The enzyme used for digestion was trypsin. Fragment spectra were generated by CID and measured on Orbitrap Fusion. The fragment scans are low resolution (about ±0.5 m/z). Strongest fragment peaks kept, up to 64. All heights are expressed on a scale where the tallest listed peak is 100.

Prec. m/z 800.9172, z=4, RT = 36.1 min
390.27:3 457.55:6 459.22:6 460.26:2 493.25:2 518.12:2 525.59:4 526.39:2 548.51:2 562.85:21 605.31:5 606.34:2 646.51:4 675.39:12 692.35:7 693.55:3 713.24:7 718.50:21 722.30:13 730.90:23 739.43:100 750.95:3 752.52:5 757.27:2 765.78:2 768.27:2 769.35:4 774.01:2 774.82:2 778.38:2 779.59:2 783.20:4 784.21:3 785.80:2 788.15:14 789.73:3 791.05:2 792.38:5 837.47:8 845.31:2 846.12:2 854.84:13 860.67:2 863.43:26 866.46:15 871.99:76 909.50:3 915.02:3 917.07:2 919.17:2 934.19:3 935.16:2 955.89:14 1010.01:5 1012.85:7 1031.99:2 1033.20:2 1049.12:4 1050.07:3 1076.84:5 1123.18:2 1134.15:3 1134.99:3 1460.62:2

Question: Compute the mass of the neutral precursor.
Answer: Neutral mass: 3199.640 Da; formula: (m/z − 1.00728) × 4.

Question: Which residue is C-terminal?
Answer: Arginine (R).

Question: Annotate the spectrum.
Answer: y3 (390.27), y4 (518.12), y5 (605.31), y6 (692.35), y11(2+) (646.51), b2 (459.22), b12(2+) (871.99), b14(2+) (955.89), b15(2+) (1012.85), b16(2+) (1076.84), b17(2+) (1134.15), y6-NH3 or b8(2+) (675.39), b2 isotope (460.26), y5 isotope (606.34), y6 isotope (693.55)

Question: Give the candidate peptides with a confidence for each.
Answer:
- [TMT6plex]-NDPK[TMT6plex]PLPQQPPAPANQDQNSSQNTR (confidence 99%)

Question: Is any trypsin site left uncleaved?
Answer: None were missed.

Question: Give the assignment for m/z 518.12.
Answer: The m/z 518.12 peak is y4, meaning the last 4 residues (QNTR), charge 1+.